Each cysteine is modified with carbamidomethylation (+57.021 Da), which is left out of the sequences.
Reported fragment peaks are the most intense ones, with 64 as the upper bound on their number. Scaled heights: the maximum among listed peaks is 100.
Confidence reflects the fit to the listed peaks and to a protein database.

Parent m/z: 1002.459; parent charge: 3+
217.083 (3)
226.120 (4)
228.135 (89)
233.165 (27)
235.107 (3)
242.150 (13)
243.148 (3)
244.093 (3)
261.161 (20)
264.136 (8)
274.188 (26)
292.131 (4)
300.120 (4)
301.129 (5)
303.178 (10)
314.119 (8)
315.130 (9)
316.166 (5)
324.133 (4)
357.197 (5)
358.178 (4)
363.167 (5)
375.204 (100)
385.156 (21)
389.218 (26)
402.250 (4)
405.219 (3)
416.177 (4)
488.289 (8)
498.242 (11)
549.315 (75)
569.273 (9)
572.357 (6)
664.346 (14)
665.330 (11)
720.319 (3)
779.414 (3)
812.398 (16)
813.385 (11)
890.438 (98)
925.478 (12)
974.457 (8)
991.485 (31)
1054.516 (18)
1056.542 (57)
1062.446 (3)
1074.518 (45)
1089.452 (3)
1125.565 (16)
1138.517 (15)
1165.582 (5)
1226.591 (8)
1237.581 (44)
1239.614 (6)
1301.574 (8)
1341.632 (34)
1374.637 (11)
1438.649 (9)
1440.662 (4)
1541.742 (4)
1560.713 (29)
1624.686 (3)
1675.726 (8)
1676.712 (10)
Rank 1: NIFLQYASTEVDGEHYM(ox)TPEDFVQR (prob. 0.99)
Modified residues: oxidation on M17
Calculated monoisotopic mass: 3004.3549 Da
Matched intensity: 67%
Bond coverage: 14 of 24
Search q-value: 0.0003
Source protein: Electrogenic aspartate/glutamate antiporter SLC25A12, mitochondrial (Slc25a12, Q8BH59)
Position in protein: 18-42
Labelled peaks: 228.135 (b2), 233.165 (internal IF-CO), 235.107 (internal YA), 242.150 (internal LQ), 261.161 (internal IF), 264.136 (internal QY-CO), 292.131 (internal QY), 301.129 (internal HY), 303.178 (y2), 324.133 (internal GEH), 357.197 (b3-H2O), 358.178 (b3-NH3), 363.167 (internal QYA), 375.204 (b3), 389.218 (internal FLQ), 402.250 (y3), 488.289 (b4), 549.315 (y4), 664.346 (y5), 779.414 (b6), 890.438 (y7), 974.457 (y8-NH3), 991.485 (y8), 1074.518 (y9-CH4SO), 1138.517 (y9), 1237.581 (y10-CH4SO), 1301.574 (y10), 1438.649 (y11), 1560.713 (y13-CH4SO), 1624.686 (y13)

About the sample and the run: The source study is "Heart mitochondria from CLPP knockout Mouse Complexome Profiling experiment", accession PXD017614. Taxonomy: Mus musculus. Digestion of the proteins employed trypsin. The instrument was Q Exactive. Fragment peaks have been charge-reduced to 1+ wherever their charge could be determined.